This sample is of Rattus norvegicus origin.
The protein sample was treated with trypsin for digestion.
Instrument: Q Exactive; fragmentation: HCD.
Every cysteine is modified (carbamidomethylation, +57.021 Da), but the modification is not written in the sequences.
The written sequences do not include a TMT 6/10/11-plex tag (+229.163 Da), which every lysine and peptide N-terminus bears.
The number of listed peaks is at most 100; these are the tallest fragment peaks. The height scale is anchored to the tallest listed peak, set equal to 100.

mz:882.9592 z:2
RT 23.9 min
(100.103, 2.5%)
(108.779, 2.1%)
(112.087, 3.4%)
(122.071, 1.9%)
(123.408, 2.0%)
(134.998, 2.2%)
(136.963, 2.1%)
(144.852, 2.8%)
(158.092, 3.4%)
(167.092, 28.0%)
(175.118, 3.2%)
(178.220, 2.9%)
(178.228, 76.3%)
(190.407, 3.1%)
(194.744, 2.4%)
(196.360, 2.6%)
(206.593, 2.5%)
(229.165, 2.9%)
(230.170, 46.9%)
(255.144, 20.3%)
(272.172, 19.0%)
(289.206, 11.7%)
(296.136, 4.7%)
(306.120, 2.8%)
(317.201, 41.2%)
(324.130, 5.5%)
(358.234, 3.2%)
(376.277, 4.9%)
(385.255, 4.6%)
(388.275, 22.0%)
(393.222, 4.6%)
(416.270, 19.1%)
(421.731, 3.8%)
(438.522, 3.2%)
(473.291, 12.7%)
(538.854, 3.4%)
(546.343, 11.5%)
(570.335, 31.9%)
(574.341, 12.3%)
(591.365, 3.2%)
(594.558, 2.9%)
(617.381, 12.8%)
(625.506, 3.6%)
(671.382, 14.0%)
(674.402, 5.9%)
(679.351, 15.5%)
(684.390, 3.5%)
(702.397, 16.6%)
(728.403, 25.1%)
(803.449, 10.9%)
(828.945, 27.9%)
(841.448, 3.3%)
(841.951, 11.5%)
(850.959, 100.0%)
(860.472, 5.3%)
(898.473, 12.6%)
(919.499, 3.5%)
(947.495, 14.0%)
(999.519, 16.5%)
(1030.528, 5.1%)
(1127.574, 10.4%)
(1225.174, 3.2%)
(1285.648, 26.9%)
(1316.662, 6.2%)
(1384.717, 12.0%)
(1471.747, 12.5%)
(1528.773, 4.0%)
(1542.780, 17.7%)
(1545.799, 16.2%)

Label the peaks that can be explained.
y1 +R 175.118
y2 +P 272.172
y3 +I 385.255
y5 +GQ 570.335
y6 +T 671.382
b1 +S 317.201
b2 +V 416.270
b3 +G 473.291
b4 +T 574.341
b5 +Q 702.397
b6 +T 803.449
b7 +G 860.472
b8 +S 947.495
y1-NH3 158.092
y2-NH3 255.144
y8-CH4SO 841.448
y9-CH4SO 898.473
y10-CH4SO 999.519
y11-CH4SO 1127.574
y13-CH4SO 1285.648
y14-CH4SO 1384.717
b5-H2O 684.390
b9-CH4SO 1030.528
b12-CH4SO 1316.662
a1 289.206
a2 388.275
a4 546.343
a5 674.402
a8 919.499
prec-CH4SO²⁺ 850.959
imm(R-NH3) 112.087
intact tag 230.170

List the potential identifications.
SVGTQTGSM(+15.99)TGQIPR
ID confidence: 0.99